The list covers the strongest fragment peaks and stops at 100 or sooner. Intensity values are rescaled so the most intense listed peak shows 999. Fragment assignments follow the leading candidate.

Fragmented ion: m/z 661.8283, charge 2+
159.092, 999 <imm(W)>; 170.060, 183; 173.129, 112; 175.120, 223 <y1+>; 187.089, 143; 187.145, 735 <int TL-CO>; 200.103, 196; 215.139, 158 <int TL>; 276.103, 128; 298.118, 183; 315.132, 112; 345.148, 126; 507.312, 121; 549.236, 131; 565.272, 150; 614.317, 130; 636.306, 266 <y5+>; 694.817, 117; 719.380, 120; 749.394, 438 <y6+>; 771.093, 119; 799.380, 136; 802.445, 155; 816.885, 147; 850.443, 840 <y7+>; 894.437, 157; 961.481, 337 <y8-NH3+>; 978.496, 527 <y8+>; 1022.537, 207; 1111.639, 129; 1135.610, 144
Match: SAWQTLNEFAR [99%]
PTMs: none
Calculated mass: 1321.6415 Da
Precursor error: +0.4 ppm
Share of listed intensity explained: 59%
Bond coverage: 5 of 10
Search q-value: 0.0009
Protein match: SEC23-interacting protein (Sec23ip, Q6NZC7)
Residues: 878-888
Measured neutral mass: 1321.642 Da
Order not shown by the fragments: S1-W3, N7-A10

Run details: Taxonomy: Mus musculus. The protease here was trypsin. Mass spectrometer Orbitrap Exploris 480, fragmentation HCD.